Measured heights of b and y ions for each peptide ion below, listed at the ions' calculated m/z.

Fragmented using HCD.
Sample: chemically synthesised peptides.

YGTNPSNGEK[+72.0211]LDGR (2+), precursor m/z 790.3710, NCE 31
175.119 59 y1
221.092 39 b2
232.140 59 y2
322.140 22 b3
347.167 17 y3
436.183 25 b4
460.251 13 y4
572.783 58 y10^2
620.267 10 b6
660.367 24 y5
734.310 1 b7
789.410 24 y6
846.432 43 y7
920.374 2 b9
960.474 38 y8
1047.506 24 y9
1144.559 100 y10
1233.575 1 b11
1258.602 14 y11
1359.650 2 y12

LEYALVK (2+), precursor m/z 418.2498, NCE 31
147.113 26 y1
243.134 40 b2
246.181 31 y2
297.186 3 y5^2
359.265 14 y3
406.197 4 b3
430.302 14 y4
477.234 14 b4
590.318 1 b5
593.366 100 y5
689.387 1 b6
722.408 56 y6

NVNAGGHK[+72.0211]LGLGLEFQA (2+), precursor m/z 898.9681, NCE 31
214.119 77 b2
218.114 100 y2
328.162 28 b3
365.182 50 y3
399.199 18 b4
425.712 2 b8^2
456.220 2 b5
482.254 3 b9^2
494.225 8 y4
510.765 7 b10^2
513.242 11 b6
567.307 8 b11^2
574.322 1 y10^2
595.817 35 b12^2
607.309 4 y5
650.300 27 b7
652.359 11 b13^2
664.330 2 y6
699.872 2 y13^2
716.881 10 b14^2
777.414 1 y7
790.415 5 b15^2
834.436 10 y8
850.417 60 b8
854.444 1 b16^2
963.501 65 b9
1020.522 37 b10
1133.606 47 b11
1147.636 1 y10
1190.628 48 b12
1284.695 1 y11
1303.712 30 b13
1341.716 1 y12
1398.738 3 y13
1432.754 38 b14
1469.775 3 y14
1579.823 13 b15
1583.818 1 y15

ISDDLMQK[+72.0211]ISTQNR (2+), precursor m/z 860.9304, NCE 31
175.119 21 y1
201.123 13 b2
289.162 14 y2
316.150 6 b3
417.220 17 y3
431.177 50 b4
459.754 1 y7^2
502.242 1 b8^2
518.268 21 y4
523.783 2 y8^2
544.261 11 b5
589.303 2 y9^2
602.300 1 b10^2
605.300 100 y5
645.845 1 y10^2
675.302 9 b6
718.384 66 y6
803.360 4 b7
918.500 47 y7
1003.477 9 b8
1046.559 60 y8
1116.561 1 b9
1177.599 45 y9
1203.593 1 b10
1290.683 11 y10
1405.710 3 y11
1520.737 4 y12
1607.769 1 y13

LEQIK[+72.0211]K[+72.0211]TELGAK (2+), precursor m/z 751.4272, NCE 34
147.113 32 y1
218.150 21 y2
243.134 48 b2
275.171 44 y3
371.193 84 b3
388.255 37 y4
484.277 13 b4
509.793 12 y8^2
517.298 25 y5
566.335 4 y9^2
618.346 72 y6
684.393 4 b5
818.462 84 y7
985.556 4 b7
1018.578 100 y8
1131.662 49 y9
1259.721 18 y10
1388.763 4 y11

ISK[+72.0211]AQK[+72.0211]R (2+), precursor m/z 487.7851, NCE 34
175.119 18 y1
201.123 10 b2
375.235 9 y2
387.727 16 y5^2
401.239 3 b3
431.243 9 y6^2
472.277 1 b4
503.294 32 y3
574.331 95 y4
774.447 51 y5
861.479 100 y6

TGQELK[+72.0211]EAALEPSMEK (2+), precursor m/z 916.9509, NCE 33
147.113 11 y1
159.076 6 b2
276.155 6 y2
287.135 19 b3
407.196 7 y3
416.178 15 b4
494.228 9 y4
529.262 7 b5
591.281 100 y5
720.323 15 y6
729.378 4 b6
833.407 13 y7
904.444 18 y8
929.457 4 b8
975.482 28 y9
1104.524 27 y10
1304.640 21 y11
1417.724 13 y12
1546.767 4 y13

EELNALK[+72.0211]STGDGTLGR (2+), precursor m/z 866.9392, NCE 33
175.119 6 y1
232.140 10 y2
259.092 24 b2
345.224 5 y3
372.177 6 b3
446.272 2 y4
486.219 4 b4
503.294 48 y5
532.273 1 y10^2
557.257 14 b5
588.815 1 y11^2
618.321 4 y6
624.333 1 y12^2
670.341 3 b6
675.342 20 y7
776.390 26 y8
863.422 100 y9
870.457 1 b7
1063.538 89 y10
1176.622 51 y11
1247.659 29 y12
1361.702 20 y13
1474.786 4 y14
1558.760 1 b15